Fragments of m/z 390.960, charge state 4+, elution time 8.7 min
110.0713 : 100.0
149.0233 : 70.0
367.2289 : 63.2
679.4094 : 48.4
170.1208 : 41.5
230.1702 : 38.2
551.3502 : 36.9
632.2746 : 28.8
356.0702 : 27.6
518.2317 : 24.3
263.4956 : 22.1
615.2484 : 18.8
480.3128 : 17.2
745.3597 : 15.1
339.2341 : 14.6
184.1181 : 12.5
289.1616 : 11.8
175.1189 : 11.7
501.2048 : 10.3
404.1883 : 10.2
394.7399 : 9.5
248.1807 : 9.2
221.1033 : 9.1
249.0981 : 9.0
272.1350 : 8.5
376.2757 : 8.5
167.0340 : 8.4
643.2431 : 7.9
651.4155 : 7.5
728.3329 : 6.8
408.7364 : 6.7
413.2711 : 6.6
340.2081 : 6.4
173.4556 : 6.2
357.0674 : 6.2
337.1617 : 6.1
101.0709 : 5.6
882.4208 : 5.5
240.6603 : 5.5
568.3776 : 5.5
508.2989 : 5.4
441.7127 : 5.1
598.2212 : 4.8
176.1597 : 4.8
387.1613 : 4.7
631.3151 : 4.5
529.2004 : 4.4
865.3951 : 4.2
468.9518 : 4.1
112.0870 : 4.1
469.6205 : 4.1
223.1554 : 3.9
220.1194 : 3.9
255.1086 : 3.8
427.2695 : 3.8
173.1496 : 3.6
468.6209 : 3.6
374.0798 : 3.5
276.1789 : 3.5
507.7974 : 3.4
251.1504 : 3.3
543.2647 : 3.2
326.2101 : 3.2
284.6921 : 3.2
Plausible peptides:
1. (+229.16)-HLAQHLNNDRN	0.99
Molecular formula: C62[13C]4H106N23[15N]O20
Monoisotopic mass: 1559.8120 Da
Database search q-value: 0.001
Source protein: Semenogelin-1 (SEMG1, P04279)
Residues: 448-458
Measured neutral mass: 1559.811 Da
Specificity: one end was not made by the enzyme
Fragment ions:
110.0713 : 100.0 <immonium H>
149.0233 : 70.0 <unknown>
367.2289 : 63.2 <b1>
679.4094 : 48.4 <b4>
170.1208 : 41.5 <unknown>
230.1702 : 38.2 <intact tag>
551.3502 : 36.9 <b3>
632.2746 : 28.8 <y5>
356.0702 : 27.6 <unknown>
518.2317 : 24.3 <y4>
263.4956 : 22.1 <unknown>
615.2484 : 18.8 <y5-NH3>
480.3128 : 17.2 <b2>
745.3597 : 15.1 <y6>
339.2341 : 14.6 <a1>
184.1181 : 12.5 <b1^2+>
289.1616 : 11.8 <y2>
175.1189 : 11.7 <unknown>
501.2048 : 10.3 <y4-NH3>
404.1883 : 10.2 <y3>
394.7399 : 9.5 <unknown>
248.1807 : 9.2 <unknown>
221.1033 : 9.1 <unknown>
249.0981 : 9.0 <unknown>
272.1350 : 8.5 <y2-NH3>
376.2757 : 8.5 <unknown>
167.0340 : 8.4 <unknown>
643.2431 : 7.9 <unknown>
651.4155 : 7.5 <a4>
728.3329 : 6.8 <y6-NH3>
408.7364 : 6.7 <b5^2+>
413.2711 : 6.6 <unknown>
340.2081 : 6.4 <b4^2+>
173.4556 : 6.2 <unknown>
357.0674 : 6.2 <unknown>
337.1617 : 6.1 <internal AQH>
101.0709 : 5.6 <immonium Q>
882.4208 : 5.5 <y7>
240.6603 : 5.5 <b2^2+>
568.3776 : 5.5 <unknown>
508.2989 : 5.4 <unknown>
441.7127 : 5.1 <y7^2+>
598.2212 : 4.8 <unknown>
176.1597 : 4.8 <unknown>
387.1613 : 4.7 <y3-NH3>
631.3151 : 4.5 <unknown>
529.2004 : 4.4 <unknown>
865.3951 : 4.2 <y7-NH3>
468.9518 : 4.1 <unknown>
112.0870 : 4.1 <immonium R-NH3>
469.6205 : 4.1 <unknown>
223.1554 : 3.9 <internal HL-CO>
220.1194 : 3.9 <unknown>
255.1086 : 3.8 <unknown>
427.2695 : 3.8 <unknown>
173.1496 : 3.6 <unknown>
468.6209 : 3.6 <unknown>
374.0798 : 3.5 <unknown>
276.1789 : 3.5 <b3^2+>
507.7974 : 3.4 <unknown>
251.1504 : 3.3 <internal HL>
543.2647 : 3.2 <unknown>
326.2101 : 3.2 <unknown>
284.6921 : 3.2 <unknown>

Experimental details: Species sampled: Homo sapiens. The sample: material: sperm from semen; clinical group: normal. Proteins were cut into peptides with trypsin. Instrument used: Orbitrap Fusion. Fragmentation used: HCD.